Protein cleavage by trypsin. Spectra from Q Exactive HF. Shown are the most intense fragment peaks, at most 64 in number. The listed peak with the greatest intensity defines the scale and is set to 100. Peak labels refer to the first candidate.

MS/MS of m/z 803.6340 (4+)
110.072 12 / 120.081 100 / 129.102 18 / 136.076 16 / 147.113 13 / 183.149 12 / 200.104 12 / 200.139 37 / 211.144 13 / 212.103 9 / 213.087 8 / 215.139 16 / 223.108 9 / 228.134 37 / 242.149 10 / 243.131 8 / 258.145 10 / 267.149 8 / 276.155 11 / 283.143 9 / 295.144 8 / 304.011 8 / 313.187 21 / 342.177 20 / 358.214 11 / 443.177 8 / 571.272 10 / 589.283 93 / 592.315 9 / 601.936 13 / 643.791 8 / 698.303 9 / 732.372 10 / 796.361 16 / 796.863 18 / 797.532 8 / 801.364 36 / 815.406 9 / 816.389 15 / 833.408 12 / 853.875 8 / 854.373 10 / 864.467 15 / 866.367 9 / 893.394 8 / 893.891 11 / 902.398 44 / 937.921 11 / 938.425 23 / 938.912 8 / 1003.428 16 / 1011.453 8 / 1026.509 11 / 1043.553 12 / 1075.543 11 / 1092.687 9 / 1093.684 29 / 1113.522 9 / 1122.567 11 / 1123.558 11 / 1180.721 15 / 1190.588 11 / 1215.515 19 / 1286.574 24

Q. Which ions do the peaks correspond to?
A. y1+ 147.113 | y2+ 276.155 | y5+ 589.283 | y5++ 295.144 | y7+ 801.364 | y8+ 938.425 | y11+ 1286.574 | y11++ 643.791 | y14++ 796.361 | y15++ 853.875 | y16++ 902.398 | y16+++ 601.936 | y17++ 937.921 | y18++ 1011.453 | b2+ 228.134 | b3+ 342.177 | b6+ 732.372 | b7+ 833.408 | b9+ 1043.553 | y1-H2O+ 129.102 | y2-H2O+ 258.145 | y5-H2O+ 571.272 | y16-H2O++ 893.394 | y16-NH3++ 893.891 | b7-H2O+ 815.406 | b7-NH3+ 816.389 | a2+ 200.139 | int(PL-CO) 183.149 | int(PL) 211.144 | int(PN) 212.103 | int(PD) 213.087 | int(PLF) 358.214 | int(PSEE) 443.177 | int(PNHHPD) 698.303 | immonium H 110.072 | immonium F 120.081 | immonium Y 136.076 | y14++ M+1 796.863 | y15++ M+1 854.373

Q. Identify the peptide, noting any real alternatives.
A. NLNINYTPLFFAPDGTFPNHHPDPSEEK (confidence 99%)

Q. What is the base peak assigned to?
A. Assignment for m/z 120.081: immonium F, i.e. the immonium ion of phenylalanine.